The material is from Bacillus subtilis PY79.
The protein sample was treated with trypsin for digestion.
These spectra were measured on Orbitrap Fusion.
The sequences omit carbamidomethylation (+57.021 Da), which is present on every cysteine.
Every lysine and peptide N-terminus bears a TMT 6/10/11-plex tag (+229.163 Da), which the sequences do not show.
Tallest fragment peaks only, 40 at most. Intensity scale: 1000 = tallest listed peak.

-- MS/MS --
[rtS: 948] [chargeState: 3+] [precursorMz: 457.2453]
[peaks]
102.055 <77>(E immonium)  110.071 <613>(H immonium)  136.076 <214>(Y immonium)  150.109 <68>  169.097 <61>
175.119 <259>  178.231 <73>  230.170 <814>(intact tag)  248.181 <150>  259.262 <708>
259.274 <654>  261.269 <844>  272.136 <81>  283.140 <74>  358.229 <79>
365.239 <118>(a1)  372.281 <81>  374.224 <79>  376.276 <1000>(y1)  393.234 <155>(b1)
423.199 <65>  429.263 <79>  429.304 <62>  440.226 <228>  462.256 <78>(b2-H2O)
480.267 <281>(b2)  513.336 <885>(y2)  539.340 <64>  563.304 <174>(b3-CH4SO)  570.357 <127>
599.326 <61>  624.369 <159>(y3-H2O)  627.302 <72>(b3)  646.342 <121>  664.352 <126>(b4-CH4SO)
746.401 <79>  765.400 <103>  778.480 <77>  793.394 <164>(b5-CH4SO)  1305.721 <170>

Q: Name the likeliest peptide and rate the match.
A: YSM[Oxidation]TEHK (99%)

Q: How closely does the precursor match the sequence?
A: theoretical_mz=457.2444; error=+2.0 ppm.